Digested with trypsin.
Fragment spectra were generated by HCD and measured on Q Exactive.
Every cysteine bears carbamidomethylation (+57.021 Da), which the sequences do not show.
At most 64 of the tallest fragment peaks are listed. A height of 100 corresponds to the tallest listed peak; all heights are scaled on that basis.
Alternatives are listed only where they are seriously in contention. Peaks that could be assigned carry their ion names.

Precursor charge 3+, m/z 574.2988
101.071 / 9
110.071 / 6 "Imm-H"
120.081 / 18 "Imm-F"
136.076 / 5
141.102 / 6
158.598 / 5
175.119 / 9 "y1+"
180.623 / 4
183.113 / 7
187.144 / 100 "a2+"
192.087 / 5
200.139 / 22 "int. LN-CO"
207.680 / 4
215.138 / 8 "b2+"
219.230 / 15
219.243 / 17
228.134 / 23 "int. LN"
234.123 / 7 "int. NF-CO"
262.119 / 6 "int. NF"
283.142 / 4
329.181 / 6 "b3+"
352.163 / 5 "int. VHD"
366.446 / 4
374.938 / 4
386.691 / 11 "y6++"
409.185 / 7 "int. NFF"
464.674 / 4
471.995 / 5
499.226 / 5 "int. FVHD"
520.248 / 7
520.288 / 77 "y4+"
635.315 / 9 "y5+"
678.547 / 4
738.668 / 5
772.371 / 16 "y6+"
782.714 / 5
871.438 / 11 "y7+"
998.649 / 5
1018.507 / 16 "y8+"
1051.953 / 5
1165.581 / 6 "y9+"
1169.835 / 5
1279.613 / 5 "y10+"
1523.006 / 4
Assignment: TLNINFFVHDPFTR (prob. 99%)
PTMs: none
Molecular formula: C81H117N21O21
Monoisotopic mass: 1719.8733 Da
Share of listed intensity explained: 73%
Cleavages seen: 10 of 13